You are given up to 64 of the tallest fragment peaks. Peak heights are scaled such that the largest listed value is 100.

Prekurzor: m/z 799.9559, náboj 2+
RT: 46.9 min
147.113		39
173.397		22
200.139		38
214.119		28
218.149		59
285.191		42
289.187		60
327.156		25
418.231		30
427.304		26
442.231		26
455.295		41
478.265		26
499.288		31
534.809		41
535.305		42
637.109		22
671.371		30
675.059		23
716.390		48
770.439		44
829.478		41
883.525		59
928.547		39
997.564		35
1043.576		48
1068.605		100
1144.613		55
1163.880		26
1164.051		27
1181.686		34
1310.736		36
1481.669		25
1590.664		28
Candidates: {"KGVGLTDVINAIEAAK": 0.99}
Monoisotopic mass: 1597.9039 Da
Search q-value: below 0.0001
Source protein: Signal peptide peptidase A, SppA, 67K type (Fjoh_1718, A5FJ70)
Position in protein: 73-88
Precursor neutral mass: 1597.897 Da
Residues the ladder does not order: K1-V3, G4-L5
Annotated peaks:
* 147.113 = y1
* 200.139 = y2-H2O
* 214.119 = internal GVG
* 218.149 = y2
* 285.191 = b3
* 289.187 = y3
* 418.231 = y4
* 427.304 = a5
* 442.231 = internal DVIN
* 455.295 = b5
* 499.288 = b10^2
* 534.809 = b11^2
* 535.305 = b11^2 M+1
* 671.371 = b7
* 716.390 = y7
* 770.439 = b8
* 829.478 = y8
* 883.525 = b9
* 928.547 = y9
* 997.564 = b10
* 1043.576 = y10
* 1068.605 = b11
* 1144.613 = y11
* 1181.686 = b12
* 1310.736 = b13

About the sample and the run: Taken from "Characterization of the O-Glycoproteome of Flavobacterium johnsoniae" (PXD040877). Organism of origin: Flavobacterium johnsoniae UW101. Protein cleavage by trypsin. Spectra from Orbitrap Fusion Lumos.